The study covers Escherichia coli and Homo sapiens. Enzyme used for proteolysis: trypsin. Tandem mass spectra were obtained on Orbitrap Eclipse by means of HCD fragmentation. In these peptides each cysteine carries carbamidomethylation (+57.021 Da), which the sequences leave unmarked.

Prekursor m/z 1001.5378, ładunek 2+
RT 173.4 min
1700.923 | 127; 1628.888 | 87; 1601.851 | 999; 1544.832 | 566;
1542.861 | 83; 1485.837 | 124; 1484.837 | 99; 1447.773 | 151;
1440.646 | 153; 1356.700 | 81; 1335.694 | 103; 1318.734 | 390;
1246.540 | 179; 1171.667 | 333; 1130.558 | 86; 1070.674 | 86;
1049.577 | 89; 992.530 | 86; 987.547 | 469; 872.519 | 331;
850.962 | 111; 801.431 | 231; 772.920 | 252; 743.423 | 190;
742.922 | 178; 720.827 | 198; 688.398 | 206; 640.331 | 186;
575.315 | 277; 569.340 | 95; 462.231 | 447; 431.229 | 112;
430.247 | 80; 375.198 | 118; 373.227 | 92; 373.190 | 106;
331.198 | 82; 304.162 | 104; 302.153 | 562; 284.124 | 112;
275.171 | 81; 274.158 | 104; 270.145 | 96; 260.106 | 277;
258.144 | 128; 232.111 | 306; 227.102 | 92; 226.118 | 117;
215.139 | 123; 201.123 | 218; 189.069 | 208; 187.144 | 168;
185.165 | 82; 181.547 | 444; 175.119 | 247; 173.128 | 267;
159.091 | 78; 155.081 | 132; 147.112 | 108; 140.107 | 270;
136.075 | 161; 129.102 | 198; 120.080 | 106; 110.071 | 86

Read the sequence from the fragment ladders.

The precursor at m/z 1001.5378 with charge 2+ has a neutral mass of 2001.061 Da.

y ions in order from the C-terminus, measured from water plus a proton (19.018):
y1 175.119: +156.101 = R
y2 304.162: +129.043 = E
y3 375.198: +71.036 = A
y4 462.231: +87.033 = S
y5 575.315: +113.084 = L/I
y6 688.398: +113.083 = L/I
y? 872.519: +184.121 = a gap that may be A + L/I (this step gives no order)
y? 987.547: +115.028 = D
y? 1171.667: +184.120 = a gap that may be A + L/I (this step gives no order)
y? 1318.734: +147.067 = F
y? 1447.773: +129.039 = E
y? 1544.832: +97.059 = P
y? 1601.851: +57.019 = G
y? 1700.923: +99.072 = V
Taking the last y ion from MH+ leaves 301.15 = a stretch that the mass alone does not identify

For the b series, read from the N-terminus and start from a proton (1.007):
b2 189.069: +188.062 = a gap that may be G + M, or S + T (this step gives no order)
b3 302.153: +113.084 = L/I
b? 1130.558: +828.405 = a stretch that the mass alone does not identify

Putting the steps together: [188.062 Da]LVGPEF[184.120 Da]D[184.121 Da]LLSAER. This is not a full sequence. L stands for leucine or isoleucine, which have the same mass.

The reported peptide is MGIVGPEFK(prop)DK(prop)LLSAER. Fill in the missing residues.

MG accounts for the 188.062 gap (calc. 188.062).
K(prop) accounts for the 184.120 gap (calc. 184.121).
K(prop) accounts for the 184.121 gap (calc. 184.121).
Peptide mass: 2001.060 Da (calculated).

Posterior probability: 90%
Matched peaks: 175.119 [y(1)] | 304.162 [y(2)] | 375.198 [y(3)] | 462.231 [y(4)] | 575.315 [y(5)] | 688.398 [y(6)] | 872.519 [y(7)] | 987.547 [y(8)] | 1171.667 [y(9)] | 1318.734 [y(10)] | 1447.773 [y(11)] | 1544.832 [y(12)] | 772.920 [y(12)++] | 1601.851 [y(13)] | 801.431 [y(13)++] | 1700.923 [y(14)] | 850.962 [y(14)++] | 189.069 [b(2)] | 302.153 [b(3)] | 1130.558 [b(10)] | 274.158 [a(3)] | 992.530 [parent-H2O++] | 155.081 [GP internal] | 173.128 [LS-CO internal] | 201.123 [LS internal] | 227.102 [PE internal] | 284.124 [GPE internal] | 120.080 [imm(F)]